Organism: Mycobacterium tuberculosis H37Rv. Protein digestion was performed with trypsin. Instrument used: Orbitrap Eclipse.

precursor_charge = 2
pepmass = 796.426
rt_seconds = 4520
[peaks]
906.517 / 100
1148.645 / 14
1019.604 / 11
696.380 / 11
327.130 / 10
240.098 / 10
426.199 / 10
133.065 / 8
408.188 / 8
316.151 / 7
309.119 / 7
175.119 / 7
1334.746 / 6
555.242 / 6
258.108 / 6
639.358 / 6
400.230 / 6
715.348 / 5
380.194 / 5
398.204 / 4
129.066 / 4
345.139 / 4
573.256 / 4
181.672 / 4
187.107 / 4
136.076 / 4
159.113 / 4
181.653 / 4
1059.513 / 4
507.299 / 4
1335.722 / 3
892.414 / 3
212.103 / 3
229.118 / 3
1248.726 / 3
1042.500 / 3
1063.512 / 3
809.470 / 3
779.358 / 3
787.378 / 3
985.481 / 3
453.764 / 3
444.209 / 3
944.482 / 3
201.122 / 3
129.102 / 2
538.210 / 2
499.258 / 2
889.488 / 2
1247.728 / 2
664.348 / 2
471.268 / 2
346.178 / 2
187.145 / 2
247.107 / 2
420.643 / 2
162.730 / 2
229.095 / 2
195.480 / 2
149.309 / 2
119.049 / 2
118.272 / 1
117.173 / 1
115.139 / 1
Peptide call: EQSVEIPLGPAAPQR [99%]
Modifications: none
Molecular formula: C69H114N20O23
Theoretical neutral mass: 1590.8366 Da
Share of listed intensity explained: 68%
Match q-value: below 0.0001
Protein: Probable 5-oxoprolinase OplA (5-oxo-L-prolinase) (Pyroglutamase) (5-OPASE) (oplA, P95223)
Protein's organism: Mycobacterium tuberculosis
Residues the ladder does not order: E1-Q2, P10-A11, P13-Q14
Fragment assignments:
- 906.52: y9
- 1148.65: y11
- 1019.60: y10
- 696.38: y7
- 327.13: b3-H2O
- 240.10: b2-H2O
- 426.20: b4-H2O
- 316.15: int SVE
- 175.12: y1
- 1334.75: y13
- 555.24: b5-H2O
- 258.11: b2
- 639.36: y6
- 400.23: y3
- 345.14: b3
- 573.26: b5
- 187.11: int SV
- 159.11: int SV-CO
- 229.12: int VE
- 1248.73: y12 M+1
- 809.47: y8
- 453.76: y9^2
- 444.21: b4
- 201.12: int VE-CO
- 889.49: y9-NH3
- 1247.73: y12
- 471.27: y4